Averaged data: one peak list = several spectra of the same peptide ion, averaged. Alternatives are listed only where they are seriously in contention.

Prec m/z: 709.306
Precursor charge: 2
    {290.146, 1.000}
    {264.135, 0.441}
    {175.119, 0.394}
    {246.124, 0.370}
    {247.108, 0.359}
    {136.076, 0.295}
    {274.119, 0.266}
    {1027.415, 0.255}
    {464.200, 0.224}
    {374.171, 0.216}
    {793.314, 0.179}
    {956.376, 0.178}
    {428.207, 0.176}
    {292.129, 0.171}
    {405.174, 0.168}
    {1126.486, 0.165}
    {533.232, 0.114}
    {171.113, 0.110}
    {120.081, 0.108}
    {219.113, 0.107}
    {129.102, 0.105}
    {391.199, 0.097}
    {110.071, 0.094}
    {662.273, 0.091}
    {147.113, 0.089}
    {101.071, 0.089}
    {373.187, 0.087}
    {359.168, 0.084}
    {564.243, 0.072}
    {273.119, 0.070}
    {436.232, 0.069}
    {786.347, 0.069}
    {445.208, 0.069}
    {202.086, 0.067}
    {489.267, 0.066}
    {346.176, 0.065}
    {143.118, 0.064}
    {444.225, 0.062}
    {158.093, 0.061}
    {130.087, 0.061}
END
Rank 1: QYVAYMEQN[Deamidated]DR
Confidence: 0.99
Mods: deamidation on N9
Bond coverage: 9 of 10
Protein: Methyl-accepting chemotaxis protein I (tsr, P02942)
Order taken from the database: Q1-Y2
Peak assignments:
ion	m/z
a1	101.071
imm Y	136.076
int VA-CO	143.118
y1-NH3	158.093
int VA	171.113
y1	175.119
a2	264.135
y2-NH3	273.119
b2-H2O	274.119
y2	290.146
b2	292.129
b3-H2O	373.187
b3-NH3	374.171
b3	391.199
y3	405.174
b4-H2O	444.225
b4-NH3	445.208
y4	533.232
y5	662.273
y6	793.314
y7	956.376
y8	1027.415
y9	1126.486

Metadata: Material from Escherichia coli was analysed. These are HCD spectra.